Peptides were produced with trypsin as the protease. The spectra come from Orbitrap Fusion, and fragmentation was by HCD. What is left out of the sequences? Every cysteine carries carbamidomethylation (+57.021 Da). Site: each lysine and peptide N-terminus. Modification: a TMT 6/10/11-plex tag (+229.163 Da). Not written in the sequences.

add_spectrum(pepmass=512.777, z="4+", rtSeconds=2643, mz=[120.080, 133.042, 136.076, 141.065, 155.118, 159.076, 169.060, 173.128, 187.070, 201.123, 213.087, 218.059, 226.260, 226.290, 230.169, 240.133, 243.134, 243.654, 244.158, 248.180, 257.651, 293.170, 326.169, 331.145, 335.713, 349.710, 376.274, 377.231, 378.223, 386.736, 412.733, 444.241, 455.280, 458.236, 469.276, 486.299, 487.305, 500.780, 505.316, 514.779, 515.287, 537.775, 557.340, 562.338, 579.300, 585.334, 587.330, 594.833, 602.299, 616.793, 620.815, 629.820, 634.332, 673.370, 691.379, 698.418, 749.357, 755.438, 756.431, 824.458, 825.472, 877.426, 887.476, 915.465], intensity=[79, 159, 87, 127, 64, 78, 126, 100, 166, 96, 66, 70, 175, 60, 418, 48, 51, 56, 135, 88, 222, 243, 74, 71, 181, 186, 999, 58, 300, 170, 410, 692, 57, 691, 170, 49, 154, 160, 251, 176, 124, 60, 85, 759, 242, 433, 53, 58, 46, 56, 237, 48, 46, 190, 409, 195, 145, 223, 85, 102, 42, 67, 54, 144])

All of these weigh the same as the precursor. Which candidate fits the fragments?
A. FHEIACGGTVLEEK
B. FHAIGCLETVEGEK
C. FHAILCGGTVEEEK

Candidate B. b and y ion matches: 4 for A, 16 for B and 8 for C.

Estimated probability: 0.99
Explained peaks: 376.274 = y1, 505.316 = y2, 562.338 = y3, 691.379 = y4, 257.651 = b2^2+, 585.334 = b3, 293.170 = b3^2+, 698.418 = b4, 349.710 = b4^2+, 755.438 = b5, 378.223 = b5^2+, 915.465 = b6, 458.236 = b6^2+, 514.779 = b7^2+, 579.300 = b8^2+, 629.820 = b9^2+, 487.305 = y2-18, 244.158 = y2-18^2+, 673.370 = y4-18, 620.815 = b9-18^2+, 486.299 = a2, 557.340 = a3, 887.476 = a6, 159.076 = int(EG-28), 169.060 = int(EG-18), 173.128 = int(TV-28), 187.070 = int(EG), 201.123 = int(TV), 218.059 = int(GC), 243.134 = int(LE), 331.145 = int(IGC), 120.080 = Imm-F, 133.042 = Imm-C(cam), 230.169 = intact tag